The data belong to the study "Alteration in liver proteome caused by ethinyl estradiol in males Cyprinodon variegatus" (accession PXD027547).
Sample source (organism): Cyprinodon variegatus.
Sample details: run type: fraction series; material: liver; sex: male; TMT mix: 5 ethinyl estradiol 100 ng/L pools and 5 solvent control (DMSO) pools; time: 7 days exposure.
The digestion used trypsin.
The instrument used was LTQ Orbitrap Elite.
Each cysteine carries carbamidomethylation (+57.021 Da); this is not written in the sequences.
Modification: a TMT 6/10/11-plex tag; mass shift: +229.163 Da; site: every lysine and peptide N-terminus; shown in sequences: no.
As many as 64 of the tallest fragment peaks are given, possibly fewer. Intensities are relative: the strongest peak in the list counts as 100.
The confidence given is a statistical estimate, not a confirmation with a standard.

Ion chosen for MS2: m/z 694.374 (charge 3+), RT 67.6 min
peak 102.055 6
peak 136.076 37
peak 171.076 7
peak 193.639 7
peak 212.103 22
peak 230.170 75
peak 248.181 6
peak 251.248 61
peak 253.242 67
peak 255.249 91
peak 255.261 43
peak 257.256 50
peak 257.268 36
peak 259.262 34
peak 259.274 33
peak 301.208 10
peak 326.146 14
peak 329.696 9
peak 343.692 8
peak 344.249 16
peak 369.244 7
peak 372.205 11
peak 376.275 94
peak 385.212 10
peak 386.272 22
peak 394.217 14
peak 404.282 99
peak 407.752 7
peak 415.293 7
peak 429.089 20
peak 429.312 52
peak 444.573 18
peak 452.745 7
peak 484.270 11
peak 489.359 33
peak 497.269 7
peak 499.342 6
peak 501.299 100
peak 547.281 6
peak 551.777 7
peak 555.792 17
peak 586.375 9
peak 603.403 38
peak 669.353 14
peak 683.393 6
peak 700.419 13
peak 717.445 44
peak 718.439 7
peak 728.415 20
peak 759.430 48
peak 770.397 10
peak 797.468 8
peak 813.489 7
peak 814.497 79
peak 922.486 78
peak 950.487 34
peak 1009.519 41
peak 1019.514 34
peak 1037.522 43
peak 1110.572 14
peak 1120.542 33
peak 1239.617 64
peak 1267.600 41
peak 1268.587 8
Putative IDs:
* RN[Deamidated]GQTYSTEPNNLK (99%)
Modified residues: deamidation on N2
Chemical formula: C83[13C]8H147N23[15N]2O30
Explained intensity: 48%
Backbone bonds with an ion: 11 of 13
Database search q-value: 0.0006
Protein: Large ribosomal subunit protein eL28 (A0A3Q2DKE8)
Location: 20-33
Assigned peaks: 102.055 [immonium E], 136.076 [immonium Y], 193.639 [b1^2], 230.170 [intact tag], 326.146 [int PNN], 343.692 [b4^2], 376.275 [y1], 385.212 [b5-H2O^2], 386.272 [b1], 394.217 [b5^2], 407.752 [y5^2], 484.270 [b2-NH3], 489.359 [y2], 501.299 [b2], 586.375 [y3-NH3], 603.403 [y3], 669.353 [b4-NH3], 700.419 [y4-NH3], 717.445 [y4], 770.397 [b5-NH3], 797.468 [y5-NH3], 814.497 [y5], 950.487 [b6], 1009.519 [a7], 1019.514 [b7-H2O], 1037.522 [b7], 1239.617 [a9], 1267.600 [b9]